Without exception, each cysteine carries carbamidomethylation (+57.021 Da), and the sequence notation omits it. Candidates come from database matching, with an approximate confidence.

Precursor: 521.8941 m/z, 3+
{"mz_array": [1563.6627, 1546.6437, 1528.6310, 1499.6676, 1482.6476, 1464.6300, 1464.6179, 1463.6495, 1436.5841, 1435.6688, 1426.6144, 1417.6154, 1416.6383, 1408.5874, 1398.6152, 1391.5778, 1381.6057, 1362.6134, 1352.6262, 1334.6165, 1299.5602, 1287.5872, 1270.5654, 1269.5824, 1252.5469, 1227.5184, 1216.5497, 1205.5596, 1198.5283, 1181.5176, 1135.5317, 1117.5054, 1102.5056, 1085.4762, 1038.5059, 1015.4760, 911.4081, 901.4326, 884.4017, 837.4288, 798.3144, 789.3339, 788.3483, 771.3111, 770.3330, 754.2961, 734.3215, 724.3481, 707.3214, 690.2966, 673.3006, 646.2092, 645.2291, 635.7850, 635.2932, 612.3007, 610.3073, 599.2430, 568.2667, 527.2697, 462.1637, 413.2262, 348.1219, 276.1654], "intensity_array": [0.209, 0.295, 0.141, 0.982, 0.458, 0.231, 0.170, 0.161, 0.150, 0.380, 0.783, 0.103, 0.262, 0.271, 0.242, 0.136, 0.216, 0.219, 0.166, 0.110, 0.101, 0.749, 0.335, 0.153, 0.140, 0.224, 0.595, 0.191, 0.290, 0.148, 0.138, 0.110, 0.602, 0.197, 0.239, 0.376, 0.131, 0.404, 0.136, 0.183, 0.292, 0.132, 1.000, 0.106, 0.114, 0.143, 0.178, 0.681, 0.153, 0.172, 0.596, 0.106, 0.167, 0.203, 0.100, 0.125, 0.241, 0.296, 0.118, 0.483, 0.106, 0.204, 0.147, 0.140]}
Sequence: M(ox)EANSNLNM(ox)NHTR (secure, 99%)
PTMs: oxidation on M1 and oxidation on M9; Theoretical neutral mass: 1562.6566 Da; Share of listed intensity explained: 52%; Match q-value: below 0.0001; Residues the ladder does not order: N8-M9, T12-R13
Assigned peaks: {"y2 +TR": 276.17, "y3 +H": 413.23, "y4 +N": 527.27, "y6 +NM(ox)": 788.35, "y7 +L": 901.43, "y8 +N": 1015.48, "y9 +S": 1102.51, "y10 +N": 1216.55, "y11 +A": 1287.59, "y12 +E": 1416.64, "b3 +M(ox)EA": 348.12, "b4 +N": 462.16, "y5-64": 610.31, "y6-64": 724.35, "y6-18": 770.33, "y7-64": 837.43, "y7-17": 884.40, "y9-64": 1038.51, "y9-17": 1085.48, "y11-18": 1269.58, "y11-17": 1270.57, "y11-18^2+": 635.29, "y11-17^2+": 635.79, "y12-64": 1352.63, "y12-18": 1398.62, "b6-64": 599.24, "b6-18": 645.23, "b6-17": 646.21, "p": 1563.66}

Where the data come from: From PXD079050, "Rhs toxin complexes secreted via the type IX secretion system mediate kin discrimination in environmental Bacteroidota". Sample: Chryseobacterium nematophagum. Digest: trypsin. Mass spectrometer: timsTOF HT.